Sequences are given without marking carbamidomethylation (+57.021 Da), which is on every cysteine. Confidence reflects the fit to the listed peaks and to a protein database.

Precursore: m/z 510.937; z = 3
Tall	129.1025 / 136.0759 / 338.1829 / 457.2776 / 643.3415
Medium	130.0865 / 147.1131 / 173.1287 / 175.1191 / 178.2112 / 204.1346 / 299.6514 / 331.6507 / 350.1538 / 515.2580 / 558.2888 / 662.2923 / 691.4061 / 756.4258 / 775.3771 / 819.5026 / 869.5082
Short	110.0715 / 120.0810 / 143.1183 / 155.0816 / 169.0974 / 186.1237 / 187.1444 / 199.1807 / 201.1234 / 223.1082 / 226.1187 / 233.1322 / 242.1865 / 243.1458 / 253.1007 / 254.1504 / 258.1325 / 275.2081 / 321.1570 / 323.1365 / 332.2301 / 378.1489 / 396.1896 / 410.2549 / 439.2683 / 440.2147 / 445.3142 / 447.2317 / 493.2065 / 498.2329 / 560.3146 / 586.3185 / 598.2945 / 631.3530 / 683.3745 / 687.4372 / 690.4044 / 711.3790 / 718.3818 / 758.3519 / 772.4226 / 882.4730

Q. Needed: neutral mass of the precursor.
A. Applying (m/z − 1.00728) × 3 yields 1529.789 Da.

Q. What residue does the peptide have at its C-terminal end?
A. Lysine (K).

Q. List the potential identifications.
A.
1. NKNSAM[+15.9949]LIGEPGVGK	almost certain

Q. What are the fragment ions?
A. 147.1131 y1, 204.1346 y2, 457.2776 y5, 586.3185 y6, 643.3415 y7, 756.4258 y8, 869.5082 y9, 243.1458 b2, 515.2580 b5, 258.1325 b5^2, 662.2923 b6, 331.6507 b6^2, 775.3771 b7, 129.1025 y1-18, 130.0865 y1-17, 186.1237 y2-18, 226.1187 b2-17, 498.2329 b5-17, 598.2945 b6-64, 323.1365 b6-17^2, 711.3790 b7-64, 758.3519 b7-17, 254.1504 int. PGV

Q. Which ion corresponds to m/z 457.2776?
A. m/z 457.2776 is assigned as y5, that is, the last 5 residues (PGVGK), charge 1+.

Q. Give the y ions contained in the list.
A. y1, y2, y5, y6, y7, y8 and y9.